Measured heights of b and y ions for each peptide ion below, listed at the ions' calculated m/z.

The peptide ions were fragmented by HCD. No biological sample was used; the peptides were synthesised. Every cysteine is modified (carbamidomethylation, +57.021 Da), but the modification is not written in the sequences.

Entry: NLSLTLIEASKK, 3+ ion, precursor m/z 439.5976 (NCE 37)
pk 147.11 330 [y1]
pk 217.14 70 [y4^2+]
pk 228.13 310 [b2]
pk 275.21 290 [y2]
pk 315.17 70 [b3]
pk 338.21 50 [y6^2+]
pk 362.24 400 [y3]
pk 394.75 50 [y7^2+]
pk 428.25 30 [b4]
pk 433.28 629 [y4]
pk 445.27 90 [y8^2+]
pk 529.30 80 [b5]
pk 562.32 999 [y5]
pk 675.40 739 [y6]
pk 788.49 290 [y7]
pk 889.54 400 [y8]
pk 1002.62 20 [y9]

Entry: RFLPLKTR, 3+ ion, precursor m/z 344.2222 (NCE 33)
pk 175.12 420 [y1]
pk 276.17 200 [y2]
pk 304.18 400 [b2]
pk 307.70 40 [y5^2+]
pk 404.26 539 [y3]
pk 417.26 999 [b3]
pk 514.31 20 [b4]
pk 517.35 320 [y4]
pk 614.40 150 [y5]
pk 627.40 20 [b5]

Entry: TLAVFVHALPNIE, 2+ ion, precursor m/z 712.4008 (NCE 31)
pk 148.06 200 [y1]
pk 215.14 619 [b2]
pk 261.14 270 [y2]
pk 286.18 450 [b3]
pk 375.19 50 [y3]
pk 385.24 100 [b4]
pk 420.24 50 [b8^2+]
pk 472.24 929 [y4]
pk 476.78 20 [b9^2+]
pk 525.31 30 [b10^2+]
pk 532.31 90 [b5]
pk 582.33 30 [b11^2+]
pk 585.32 40 [y5]
pk 631.38 60 [b6]
pk 638.87 40 [b12^2+]
pk 656.36 20 [y6]
pk 768.44 150 [b7]
pk 793.42 70 [y7]
pk 839.48 559 [b8]
pk 892.49 100 [y8]
pk 952.56 999 [b9]
pk 1039.56 100 [y9]
pk 1049.61 20 [b10]
pk 1138.63 90 [y10]
pk 1163.66 490 [b11]
pk 1209.66 210 [y11]
pk 1276.74 30 [b12]

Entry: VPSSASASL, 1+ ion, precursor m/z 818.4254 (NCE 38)
pk 132.10 90 [y1]
pk 197.13 999 [b2]
pk 219.13 460 [y2]
pk 284.16 450 [b3]
pk 290.17 50 [y3]
pk 371.19 450 [b4]
pk 377.20 60 [y4]
pk 442.23 340 [b5]
pk 529.26 200 [b6]
pk 535.27 50 [y6]
pk 600.30 120 [b7]
pk 687.33 60 [b8]
pk 719.36 230 [y8]

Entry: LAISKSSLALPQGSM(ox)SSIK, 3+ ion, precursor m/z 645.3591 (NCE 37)
pk 147.11 362 [y1]
pk 185.13 450 [b2]
pk 260.20 137 [y2]
pk 298.21 125 [b3]
pk 344.21 25 [b7^2+]
pk 347.23 112 [y3]
pk 385.24 150 [b4]
pk 400.75 25 [b8^2+]
pk 427.21 50 [y8^2+]
pk 434.26 200 [y4]
pk 475.73 999 [y9^2+]
pk 513.34 125 [b5]
pk 532.28 25 [y10^2+]
pk 581.30 87 [y5]
pk 600.37 262 [b6]
pk 668.33 112 [y6]
pk 687.40 599 [b7]
pk 725.35 961 [y7]
pk 800.49 275 [b8]
pk 871.52 512 [b9]
pk 950.46 999 [y9]
pk 984.61 112 [b10]
pk 1063.55 50 [y10]
pk 1134.58 37 [y11]

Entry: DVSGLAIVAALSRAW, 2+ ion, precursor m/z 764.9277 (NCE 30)
pk 205.10 260 [y1]
pk 215.10 210 [b2]
pk 276.13 170 [y2]
pk 359.16 150 [b4]
pk 432.24 220 [y3]
pk 472.24 210 [b5]
pk 519.27 280 [y4]
pk 543.28 450 [b6]
pk 632.35 300 [y5]
pk 656.36 280 [b7]
pk 703.39 490 [y6]
pk 755.43 120 [b8]
pk 774.43 899 [y7]
pk 826.47 60 [b9]
pk 873.49 999 [y8]
pk 897.50 70 [b10]
pk 986.58 669 [y9]
pk 1057.62 739 [y10]
pk 1170.70 90 [y11]
pk 1227.72 70 [y12]
pk 1253.72 150 [b13]
pk 1314.75 100 [y13]
pk 1324.76 90 [b14]

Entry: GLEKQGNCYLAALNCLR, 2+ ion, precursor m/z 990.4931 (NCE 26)
pk 171.11 230 [b2]
pk 175.12 330 [y1]
pk 288.20 70 [y2]
pk 300.16 190 [b3]
pk 428.25 320 [b4]
pk 448.23 220 [y3]
pk 556.31 689 [b5]
pk 562.28 629 [y4]
pk 613.33 180 [b6]
pk 675.36 539 [y5]
pk 727.37 240 [b7]
pk 746.40 899 [y6]
pk 776.87 50 [y13^2+]
pk 817.43 999 [y7]
pk 840.92 939 [y14^2+]
pk 887.40 220 [b8]
pk 905.44 500 [y15^2+]
pk 930.52 509 [y8]
pk 961.98 50 [y16^2+]
pk 1050.47 200 [b9]
pk 1093.58 370 [y9]
pk 1163.55 220 [b10]
pk 1234.59 300 [b11]
pk 1253.61 310 [y10]
pk 1305.63 220 [b12]
pk 1367.66 140 [y11]
pk 1418.71 160 [b13]
pk 1424.68 799 [y12]
pk 1552.74 450 [y13]